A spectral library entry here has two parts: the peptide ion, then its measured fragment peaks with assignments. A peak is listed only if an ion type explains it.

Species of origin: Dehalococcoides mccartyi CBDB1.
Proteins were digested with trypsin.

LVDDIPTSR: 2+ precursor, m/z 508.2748
175.119,452 y1
185.165,6171 a2
213.160,1592 b2
328.187,529 b3
330.129,255 int VDD
344.146,455 int DDI
415.220,317 a4
425.204,184 b4-H2O
442.240,168 y4-H2O
443.213,1472 b4
460.252,5624 y4
528.303,532 a5
556.301,167 b5
573.336,2854 y5
688.363,1601 y6
785.381,265 y7-H2O
803.391,9999 y7
902.460,1227 y8
Est. probability: 99%

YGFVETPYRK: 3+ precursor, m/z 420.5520
120.081,1639 F immonium
129.102,363 y1-H2O
136.076,9999 Y immonium
177.102,2016 int GF-CO
193.097,655 a2
201.123,776 int VE-CO
205.097,1238 int GF
219.149,1617 int FV-CO
221.092,670 b2
229.118,984 int VE
247.144,429 int FV
282.169,859 y4++
304.166,561 int GFV
332.693,652 y5++
368.160,727 b3
388.209,324 y6-H2O++
397.215,316 y6++
437.744,588 y7-H2O++
446.748,1305 y7++
466.279,802 y3
539.791,489 y9-H2O++
548.793,1158 y9++
563.331,4387 y4
664.379,2805 y5
775.409,713 y6-H2O
793.422,4126 y6
892.491,1355 y7
Est. probability: 99%

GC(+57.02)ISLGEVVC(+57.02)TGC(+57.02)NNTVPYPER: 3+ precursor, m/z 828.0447
175.119,473 y1
218.059,1283 b2
331.144,653 b3
331.169,1116 y5++
384.187,408 y3-NH3
400.164,400 b4-H2O
401.214,2213 y3
564.276,468 y4
661.331,9999 y5
717.330,470 b7
760.401,1422 y6
915.471,662 b9
975.492,409 y8
1089.535,630 y9
Est. probability: 99%

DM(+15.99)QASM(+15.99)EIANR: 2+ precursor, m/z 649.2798
175.119,1820 y1
199.072,1299 b2-CH4SO
263.070,6923 b2
289.161,1555 y2
327.130,1907 b3-CH4SO
360.199,8915 y3
391.128,3911 b3
462.166,4177 b4
473.284,2507 y4
509.244,2466 y9-H2O++
518.248,2563 y9++
591.765,1368 y10++
602.326,1970 y5
617.284,2849 prec-CH4SO++
749.359,2688 y6
772.397,2722 y7-CH4SO
836.393,9486 y7
843.431,2771 y8-CH4SO
907.432,9374 y8
1018.466,1644 y9-NH3
1019.464,1697 y9-NH3 isotope
1035.491,9999 y9
Est. probability: 99%

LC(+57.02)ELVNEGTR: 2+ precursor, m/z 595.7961
175.119,238 y1
246.127,1041 a2
262.086,238 int C(+57.02)E-CO
274.122,3698 b2
276.167,107 y2
290.081,947 int C(+57.02)E
333.188,1018 y3
375.170,200 a3
403.165,3132 b3
462.231,567 y4
488.254,217 a4
502.232,462 int C(+57.02)ELV
516.250,854 b4
530.250,369 y9-H2O++
539.254,1907 y9++
559.248,215 y5-NH3
576.274,4025 y5
586.794,156 prec-H2O++
587.288,140 prec-NH3++
615.320,235 b5
675.343,4726 y6
788.427,4497 y7
899.459,650 y8-H2O
917.470,9999 y8
1077.501,1081 y9
Est. probability: 99%